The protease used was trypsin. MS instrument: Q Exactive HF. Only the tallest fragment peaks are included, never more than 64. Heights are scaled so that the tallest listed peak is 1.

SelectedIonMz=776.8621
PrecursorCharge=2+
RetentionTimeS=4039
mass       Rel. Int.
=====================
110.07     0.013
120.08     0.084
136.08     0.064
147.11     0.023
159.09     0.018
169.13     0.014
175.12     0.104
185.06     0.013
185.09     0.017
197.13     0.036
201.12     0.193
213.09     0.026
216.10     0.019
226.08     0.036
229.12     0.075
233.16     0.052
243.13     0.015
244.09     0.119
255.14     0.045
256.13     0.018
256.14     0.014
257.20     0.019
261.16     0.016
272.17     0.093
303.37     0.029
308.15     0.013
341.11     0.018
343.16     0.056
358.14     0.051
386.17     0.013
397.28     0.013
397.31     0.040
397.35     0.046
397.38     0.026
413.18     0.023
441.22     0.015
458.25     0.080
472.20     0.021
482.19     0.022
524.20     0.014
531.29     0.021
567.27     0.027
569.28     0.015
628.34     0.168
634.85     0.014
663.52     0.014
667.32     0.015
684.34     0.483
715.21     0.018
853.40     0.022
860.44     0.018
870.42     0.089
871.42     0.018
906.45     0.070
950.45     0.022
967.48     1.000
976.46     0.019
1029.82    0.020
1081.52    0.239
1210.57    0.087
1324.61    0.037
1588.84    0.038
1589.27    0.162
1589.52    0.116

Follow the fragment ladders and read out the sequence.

The precursor ion (m/z 776.8621, charge 2+) has a neutral mass of 1551.710 Da.

We read the y series from the C-terminus, starting from water plus a proton (19.018):
y1 175.12: +156.10 = R
y2 272.17: +97.05 = P
y3 458.25: +186.08 = W
y5 684.34: +226.09 = maybe E + P; order not shown
y6 870.42: +186.08 = W
y7 967.48: +97.06 = P
y8 1081.52: +114.04 = N
y9 1210.57: +129.05 = E
y10 1324.61: +114.04 = N
Last y -> MH+ (whole peptide): 228.11 = maybe D + L/I, or E + V, or M + P; order not shown

b fragments, read from the N-terminus, starting with one proton (1.007):
b2 229.12: +228.11 = maybe D + L/I, or E + V, or M + P; order not shown
b3 343.16: +114.04 = N
b4 472.20: +129.04 = E

Together the steps give [228.11]NENPW[226.09]WPR, with each open stretch written as its mass.

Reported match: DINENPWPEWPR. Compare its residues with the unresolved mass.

- DI: calculated 228.111, observed 228.11
- PE: calculated 226.095, observed 226.09
The whole peptide comes to 1551.711 Da, against 1551.710 measured.

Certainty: 99%
Labelled peaks: y1 (175.12); y2 (272.17); y3 (458.25); y5 (684.34); y6 (870.42); y7 (967.48); y8 (1081.52); y9 (1210.57); y10 (1324.61); b2 (229.12); b3 (343.16); b4 (472.20); y2-17 (255.14); y3-17 (441.22); y4-18 (569.28); y5-17 (667.32); y6-17 (853.40); y7-17 (950.45); a2 (201.12); internal NE-28 (216.10); internal NE-18 (226.08); internal NE (244.09); internal NEN (358.14); internal WPE (413.18); imm(W) (159.09)